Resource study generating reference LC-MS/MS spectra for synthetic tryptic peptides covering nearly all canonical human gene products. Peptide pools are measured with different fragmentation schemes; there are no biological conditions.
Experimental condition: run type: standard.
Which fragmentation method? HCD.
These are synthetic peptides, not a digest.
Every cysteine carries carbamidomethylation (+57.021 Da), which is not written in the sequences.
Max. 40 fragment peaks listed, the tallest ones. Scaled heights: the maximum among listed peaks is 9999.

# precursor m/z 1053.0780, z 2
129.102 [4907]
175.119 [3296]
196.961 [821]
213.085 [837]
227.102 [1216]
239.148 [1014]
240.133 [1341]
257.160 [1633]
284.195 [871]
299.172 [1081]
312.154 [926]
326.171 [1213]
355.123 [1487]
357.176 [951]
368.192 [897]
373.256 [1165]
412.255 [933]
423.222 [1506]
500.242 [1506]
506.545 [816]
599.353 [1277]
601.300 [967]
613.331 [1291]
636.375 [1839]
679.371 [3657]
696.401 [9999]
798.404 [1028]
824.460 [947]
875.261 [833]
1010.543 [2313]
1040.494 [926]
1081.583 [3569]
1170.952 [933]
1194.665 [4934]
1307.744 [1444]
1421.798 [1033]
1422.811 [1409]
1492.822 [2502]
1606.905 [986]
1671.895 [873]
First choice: KQQDLANILAWQPPEVVR (0.99)
Explained intensity: 75% | Observed mass: 2104.141 Da | Order taken from the database: K1-Q2, Q3-D4, P14-E15
Identified fragments: y1 175.119, internal-PE 227.102, b2-H2O 239.148, b2-NH3 240.133, b2 257.160, internal-LAN 299.172, internal-PEV 326.171, internal-QDL 357.176, b3-NH3 368.192, y3 373.256, internal-LANI 412.255, internal-PPEV 423.222, b4 500.242, y5 599.353, b5 613.331, y6-NH3 679.371, y6 696.401, b7 798.404, y7 824.460, y8 1010.543, y9 1081.583, y10 1194.665, y11 1307.744, y12 1421.798, y12 13C 1422.811, y13 1492.822